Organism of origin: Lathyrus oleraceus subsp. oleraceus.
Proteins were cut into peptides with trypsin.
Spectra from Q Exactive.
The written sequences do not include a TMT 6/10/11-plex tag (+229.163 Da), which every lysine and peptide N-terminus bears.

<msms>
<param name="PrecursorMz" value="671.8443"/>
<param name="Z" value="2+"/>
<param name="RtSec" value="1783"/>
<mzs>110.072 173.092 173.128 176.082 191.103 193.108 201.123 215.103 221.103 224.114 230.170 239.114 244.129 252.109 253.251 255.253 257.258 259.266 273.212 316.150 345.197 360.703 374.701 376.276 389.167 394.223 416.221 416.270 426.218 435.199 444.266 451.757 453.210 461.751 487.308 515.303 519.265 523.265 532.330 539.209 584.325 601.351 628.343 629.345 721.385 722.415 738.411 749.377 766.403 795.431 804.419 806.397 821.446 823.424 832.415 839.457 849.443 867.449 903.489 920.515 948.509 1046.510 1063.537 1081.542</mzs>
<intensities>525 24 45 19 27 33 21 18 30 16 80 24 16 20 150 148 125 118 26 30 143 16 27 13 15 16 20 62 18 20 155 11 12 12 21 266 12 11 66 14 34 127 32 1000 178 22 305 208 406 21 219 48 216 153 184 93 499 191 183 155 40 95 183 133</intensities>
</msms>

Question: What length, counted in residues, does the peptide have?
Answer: 11 amino acid residues.

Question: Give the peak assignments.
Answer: 110.072 immonium H | 173.092 y2-H2O | 173.128 TV-CO internal | 191.103 y2 | 201.123 TV internal | 215.103 VD internal | 221.103 HT-H2O internal | 224.114 NH-CO internal | 230.170 cleaved tag | 239.114 HT internal | 244.129 y3-H2O | 252.109 NH internal | 316.150 TVD internal | 345.197 b1 | 374.701 b5-H2O²⁺ | 416.270 a2 | 444.266 b2 | 453.210 HTVD internal | 487.308 a3 | 515.303 b3 | 601.351 a4 | 629.345 b4 | 738.411 a5 | 749.377 b5-NH3 | 766.403 b5 | 839.457 a6 | 849.443 b6-H2O | 867.449 b6 | 948.509 b7-H2O | 1063.537 b8-H2O | 1081.542 b8

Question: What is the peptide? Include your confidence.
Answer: DVANHTVDATA
Conf.: near certain

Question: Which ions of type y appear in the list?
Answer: y2.

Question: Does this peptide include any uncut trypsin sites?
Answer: Zero missed sites.

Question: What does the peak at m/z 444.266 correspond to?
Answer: The identity of the m/z 444.266 peak is b2: the first 2 residues (DV), charge 1+.

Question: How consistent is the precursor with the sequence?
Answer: Theoretical m/z = 671.8437, thus error = +1.0 ppm.